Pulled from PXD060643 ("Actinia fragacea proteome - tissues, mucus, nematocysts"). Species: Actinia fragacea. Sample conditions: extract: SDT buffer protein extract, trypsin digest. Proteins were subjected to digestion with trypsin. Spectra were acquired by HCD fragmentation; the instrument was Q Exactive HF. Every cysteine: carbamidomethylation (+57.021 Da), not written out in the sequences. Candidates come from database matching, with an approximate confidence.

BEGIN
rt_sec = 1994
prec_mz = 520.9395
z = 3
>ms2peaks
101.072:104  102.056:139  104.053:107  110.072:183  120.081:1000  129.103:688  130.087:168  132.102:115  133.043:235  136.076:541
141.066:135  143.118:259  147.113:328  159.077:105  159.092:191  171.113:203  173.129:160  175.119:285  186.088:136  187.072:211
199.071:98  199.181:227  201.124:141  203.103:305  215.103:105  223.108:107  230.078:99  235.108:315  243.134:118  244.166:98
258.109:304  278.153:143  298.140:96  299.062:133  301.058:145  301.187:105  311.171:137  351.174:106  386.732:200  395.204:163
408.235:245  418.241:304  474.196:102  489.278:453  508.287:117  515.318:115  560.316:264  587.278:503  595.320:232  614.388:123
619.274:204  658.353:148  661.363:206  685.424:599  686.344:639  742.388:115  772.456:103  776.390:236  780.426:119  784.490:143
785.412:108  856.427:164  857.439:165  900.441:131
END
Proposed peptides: {"RDDSLVVDTAAGSVR": "secure"}
Modified residues: none; Elemental formula: C63H109N21O25; Theoretical neutral mass: 1559.7903 Da; Backbone bonds with an ion: 9 of 14; Precursor neutral mass: 1559.797 Da; Residues the ladder does not order: R1-S4, G12-V14
Matched peaks: 175.119 y(1), 418.241 y(4), 474.196 b(4), 489.278 y(5), 560.316 y(6), 587.278 b(5), 658.353 a(6), 661.363 y(7), 686.344 b(6), 776.390 y(8), 785.412 b(7), 900.441 b(8)